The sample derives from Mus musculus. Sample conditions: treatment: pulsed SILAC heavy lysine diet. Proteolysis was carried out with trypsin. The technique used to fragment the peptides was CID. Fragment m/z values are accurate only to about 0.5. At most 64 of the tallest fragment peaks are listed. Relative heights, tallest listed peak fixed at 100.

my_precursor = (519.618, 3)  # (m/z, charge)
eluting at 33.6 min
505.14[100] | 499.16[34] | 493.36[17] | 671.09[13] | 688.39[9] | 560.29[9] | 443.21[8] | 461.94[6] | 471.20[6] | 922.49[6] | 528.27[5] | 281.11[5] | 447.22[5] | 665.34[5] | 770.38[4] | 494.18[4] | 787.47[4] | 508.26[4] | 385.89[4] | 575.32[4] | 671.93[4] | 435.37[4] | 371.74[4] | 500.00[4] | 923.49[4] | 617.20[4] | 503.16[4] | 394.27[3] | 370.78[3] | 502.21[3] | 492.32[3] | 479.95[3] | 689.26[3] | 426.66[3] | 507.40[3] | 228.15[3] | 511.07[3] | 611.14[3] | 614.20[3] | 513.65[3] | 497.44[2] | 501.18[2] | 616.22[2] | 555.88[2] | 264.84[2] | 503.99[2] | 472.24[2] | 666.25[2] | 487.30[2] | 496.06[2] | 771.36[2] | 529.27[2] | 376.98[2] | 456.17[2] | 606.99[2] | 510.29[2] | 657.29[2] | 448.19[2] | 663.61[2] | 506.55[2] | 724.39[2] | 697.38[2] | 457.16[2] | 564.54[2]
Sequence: SENARLVVQIDNAK (99%)
PTMs: none; Calculated monoisotopic mass: 1555.8318 Da; Share of listed intensity explained: 25%; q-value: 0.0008; Precursor neutral mass: 1555.832 Da
Assignments:
mz,ion
447.22,y4
560.29,y5
688.39,y6
787.47,y7
394.27,y7++
671.09,y12++
770.38,b7
499.16,b9++
555.88,b10++
448.19,y4 isotope
689.26,y6 isotope
771.36,b7 isotope